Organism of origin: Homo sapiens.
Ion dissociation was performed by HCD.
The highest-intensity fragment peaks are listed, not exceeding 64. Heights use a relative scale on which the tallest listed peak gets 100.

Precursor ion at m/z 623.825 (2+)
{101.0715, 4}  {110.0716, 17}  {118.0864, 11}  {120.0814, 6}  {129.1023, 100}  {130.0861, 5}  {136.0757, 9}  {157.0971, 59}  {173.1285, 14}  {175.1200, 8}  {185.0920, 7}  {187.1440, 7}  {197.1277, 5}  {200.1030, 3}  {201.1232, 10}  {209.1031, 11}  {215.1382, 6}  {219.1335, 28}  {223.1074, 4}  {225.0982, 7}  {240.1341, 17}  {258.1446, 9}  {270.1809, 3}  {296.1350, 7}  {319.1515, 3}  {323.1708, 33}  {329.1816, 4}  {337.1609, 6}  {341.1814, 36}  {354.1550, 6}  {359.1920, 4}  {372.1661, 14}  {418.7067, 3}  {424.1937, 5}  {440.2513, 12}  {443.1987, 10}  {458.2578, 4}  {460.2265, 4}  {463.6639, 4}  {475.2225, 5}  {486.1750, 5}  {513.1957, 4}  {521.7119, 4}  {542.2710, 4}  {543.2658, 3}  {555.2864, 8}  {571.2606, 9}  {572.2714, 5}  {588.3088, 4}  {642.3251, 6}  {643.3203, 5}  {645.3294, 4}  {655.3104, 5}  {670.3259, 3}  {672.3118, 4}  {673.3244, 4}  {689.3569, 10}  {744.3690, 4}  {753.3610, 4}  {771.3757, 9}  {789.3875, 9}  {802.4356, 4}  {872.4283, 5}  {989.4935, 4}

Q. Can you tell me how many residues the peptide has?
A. 11 amino acid residues.

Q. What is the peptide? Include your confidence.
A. [+43.0058]-ITTVFSHAQTV
Confidence: high, 99%

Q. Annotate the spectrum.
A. 118.0864 -> y1 | 219.1335 -> y2 | 555.2864 -> y5 | 642.3251 -> y6 | 789.3875 -> y7 | 989.4935 -> y9 | 157.0971 -> b1 | 258.1446 -> b2 | 359.1920 -> b3 | 458.2578 -> b4 | 201.1232 -> y2-18 | 329.1816 -> y3-18 | 771.3757 -> y7-18 | 240.1341 -> b2-18 | 341.1814 -> b3-18 | 440.2513 -> b4-18 | 129.1023 -> a1 | 200.1030 -> internal AQ | 209.1031 -> internal HA | 225.0982 -> internal SH | 296.1350 -> internal SHA | 337.1609 -> internal HAQ | 354.1550 -> internal FSH-18 | 372.1661 -> internal FSH | 424.1937 -> internal SHAQ | 101.0715 -> immonium Q | 110.0716 -> immonium H | 120.0814 -> immonium F